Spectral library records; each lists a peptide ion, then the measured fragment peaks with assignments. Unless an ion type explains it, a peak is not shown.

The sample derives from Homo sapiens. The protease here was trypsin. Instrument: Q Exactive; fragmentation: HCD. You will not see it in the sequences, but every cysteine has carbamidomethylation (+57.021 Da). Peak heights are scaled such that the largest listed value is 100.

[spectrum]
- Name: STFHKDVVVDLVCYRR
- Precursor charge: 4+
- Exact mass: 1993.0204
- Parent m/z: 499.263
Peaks
540.784 : 100 "y8 2+"
433.736 : 82 "y6 2+"
491.250 : 70 "y7 2+"
590.318 : 35 "y9 2+"
761.412 : 32 "y12 2+"
187.108 : 28 "internal-DV-CO"
553.631 : 26 "y13 3+"
697.365 : 25 "y11 2+"
110.071 : 22 "H immonium"
639.852 : 19 "y10 2+"
637.286 : 19 "y4-NH3"
120.081 : 19 "F immonium"
815.402 : 17 "b7"
285.134 : 17 "internal-FH"
161.092 : 17 "a2"
716.334 : 15 "b6"
175.119 : 14 "y1"
215.103 : 12 "internal-DV"
736.354 : 11 "y5-NH3"
189.087 : 11 "b2"
408.206 : 9 "b7 2+"
377.194 : 8 "y5 2+"
602.651 : 8 "y14 3+"
964.463 : 8 "y7-NH3"
257.140 : 7 "internal-FH-CO"
914.472 : 6 "b8"
358.672 : 6 "b6 2+"
328.186 : 5 "internal-VDL"
473.213 : 5 "b4"
654.311 : 5 "y4"
528.255 : 5 "internal-FHKD"
266.161 : 4 "internal-HK"
787.413 : 4 "a7"
601.306 : 4 "b5"
849.446 : 4 "y6-NH3"
480.256 : 4 "internal-HKDV"
477.254 : 4 "y3-NH3"
327.660 : 4 "y4 2+"
Estimated probability: 99%

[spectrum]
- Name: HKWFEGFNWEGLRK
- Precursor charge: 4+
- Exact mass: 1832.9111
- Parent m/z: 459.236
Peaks
159.092 : 100 "W immonium"
473.319 : 93 "y4"
120.081 : 76 "F immonium"
602.361 : 39 "y5"
110.071 : 29 "H immonium"
102.055 : 26 "E immonium"
129.102 : 16 "y1-H2O"
177.102 : 14 "internal-GF-CO"
584.350 : 13 "y5-H2O"
523.745 : 12 "b8 2+"
788.442 : 11 "y6"
266.161 : 10 "b2"
237.163 : 9 "y4 2+"
452.241 : 8 "b3"
1046.482 : 7 "b8"
553.789 : 7 "y9 2+"
515.234 : 6 "b8-NH3 2+"
205.097 : 6 "internal-GF"
327.214 : 6 "internal-GLR"
932.436 : 6 "b7"
456.293 : 6 "y4-NH3"
466.723 : 6 "b7 2+"
292.679 : 6 "y5-H2O 2+"
416.297 : 6 "y3"
456.256 : 5 "internal-EGLR"
902.481 : 5 "y7"
303.214 : 5 "y2"
248.150 : 5 "b2-H2O"
728.349 : 5 "b5"
147.113 : 5 "y1"
451.745 : 5 "y7 2+"
130.086 : 5 "y1-NH3"
785.376 : 5 "b6"
262.119 : 4 "internal-FN"
286.186 : 4 "y2-NH3"
545.276 : 4 "y9-NH3 2+"
563.273 : 4 "b13 3+"
Estimated probability: 99%

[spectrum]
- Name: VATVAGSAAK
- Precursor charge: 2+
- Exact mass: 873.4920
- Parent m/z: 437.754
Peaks
504.277 : 100 "y6"
704.393 : 71 "y8"
143.118 : 52 "a2"
171.113 : 41 "b2"
603.345 : 37 "y7"
433.240 : 31 "y5"
775.429 : 30 "y9"
129.102 : 27 "y1-H2O"
379.214 : 22 "y9-H2O 2+"
254.150 : 21 "b3-H2O"
757.419 : 14 "y9-H2O"
218.150 : 14 "y2"
272.160 : 13 "b3"
201.123 : 13 "y2-NH3"
147.113 : 12 "y1"
289.187 : 8 "y3"
130.086 : 6 "y1-NH3"
376.219 : 6 "y4"
287.135 : 5 "internal-AGSA"
173.092 : 5 "internal-AT"
353.219 : 4 "b4-H2O"
686.382 : 4 "y8-H2O"
428.750 : 4 "prec-H2O 2+"
302.176 : 3 "y7 2+"
343.198 : 3 "internal-ATVA"
198.087 : 3 "internal-AGS-H2O"
216.098 : 3 "internal-AGS"
486.266 : 3 "y6-H2O"
200.139 : 3 "y2-H2O"
Estimated probability: 99%

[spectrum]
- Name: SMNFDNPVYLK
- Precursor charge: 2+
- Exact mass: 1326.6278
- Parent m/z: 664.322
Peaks
191.085 : 100 "a2"
619.380 : 54 "y5"
1109.562 : 52 "y9"
848.450 : 49 "y7"
129.102 : 46 "y1-H2O"
995.517 : 40 "y8"
219.080 : 38 "b2"
423.259 : 37 "y3"
147.113 : 34 "y1"
733.423 : 33 "y6"
120.081 : 23 "F immonium"
136.076 : 22 "Y immonium"
333.123 : 20 "b3"
130.086 : 20 "y1-NH3"
260.197 : 19 "y2"
1092.537 : 16 "y9-NH3"
360.191 : 14 "internal-PVY"
104.053 : 13 "M immonium"
426.198 : 12 "internal-DNPV"
Estimated probability: 99%